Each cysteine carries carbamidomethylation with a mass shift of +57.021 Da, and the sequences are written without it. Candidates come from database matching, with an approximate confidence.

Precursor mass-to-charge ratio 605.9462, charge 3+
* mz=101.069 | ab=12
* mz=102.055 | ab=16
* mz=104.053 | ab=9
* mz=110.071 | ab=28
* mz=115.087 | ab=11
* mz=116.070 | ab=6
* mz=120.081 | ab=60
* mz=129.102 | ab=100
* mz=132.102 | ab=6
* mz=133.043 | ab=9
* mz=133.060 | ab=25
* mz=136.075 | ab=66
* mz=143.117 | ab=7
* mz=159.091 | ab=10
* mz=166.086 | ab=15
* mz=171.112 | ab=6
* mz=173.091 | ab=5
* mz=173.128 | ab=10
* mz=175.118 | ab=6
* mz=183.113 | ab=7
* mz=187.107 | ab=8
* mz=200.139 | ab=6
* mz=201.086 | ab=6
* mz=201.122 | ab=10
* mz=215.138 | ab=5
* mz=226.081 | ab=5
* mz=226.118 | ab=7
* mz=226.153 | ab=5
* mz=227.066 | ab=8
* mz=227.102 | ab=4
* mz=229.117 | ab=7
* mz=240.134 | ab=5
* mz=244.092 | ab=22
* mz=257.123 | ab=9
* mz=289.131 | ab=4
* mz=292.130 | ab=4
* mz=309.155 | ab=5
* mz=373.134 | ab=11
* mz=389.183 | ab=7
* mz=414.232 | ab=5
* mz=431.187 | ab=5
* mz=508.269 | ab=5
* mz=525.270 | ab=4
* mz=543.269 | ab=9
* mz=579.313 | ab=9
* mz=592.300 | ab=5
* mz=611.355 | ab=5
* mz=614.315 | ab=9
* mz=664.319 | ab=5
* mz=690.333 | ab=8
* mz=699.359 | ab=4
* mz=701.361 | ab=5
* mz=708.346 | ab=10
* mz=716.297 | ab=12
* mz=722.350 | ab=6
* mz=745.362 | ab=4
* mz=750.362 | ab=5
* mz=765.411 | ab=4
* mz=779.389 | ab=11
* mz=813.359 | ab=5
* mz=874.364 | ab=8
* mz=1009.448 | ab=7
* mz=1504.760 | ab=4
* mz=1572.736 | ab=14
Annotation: y1 +F (166.086), y4 +KDV (508.269), y5 +A (579.313), y6 +E (708.346), y7 +A (779.389), y12^2 (722.350), y13 +E (1572.736), b2 +DQ (244.092), b3 +E (373.134), b7 (874.364), y6-18 (690.333), b2-18 (226.081), b2-17 (227.066), AKDV internal (414.232), imm E (102.055), imm F (120.081), imm C(cam) (133.043), imm Y (136.075)
Candidate: DQEVCKNYAEAKDVF
P(correct): 99%
Could also be: nothing close
Modifications: only the fixed ones
Formula: C78H118N20O28S
Share of listed intensity explained: 40%
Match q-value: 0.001
Protein match: Albumin (Alb, P07724)
Protein's organism: Mus musculus
Measured neutral mass: 1814.817 Da
Stretches of unproven order: D1-Q2, V4-N7, K12-V14

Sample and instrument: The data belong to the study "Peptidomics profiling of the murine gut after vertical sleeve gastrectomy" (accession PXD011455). Origin (species): Mus musculus. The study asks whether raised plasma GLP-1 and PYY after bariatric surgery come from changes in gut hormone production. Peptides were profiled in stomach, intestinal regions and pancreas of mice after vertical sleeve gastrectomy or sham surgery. Experimental condition: extract: 80% acetonitrile supernatant, HLB solid phase extraction, reduced and alkylated peptides. The peptides were analyzed without enzymatic digestion. Source instrument: Q Exactive.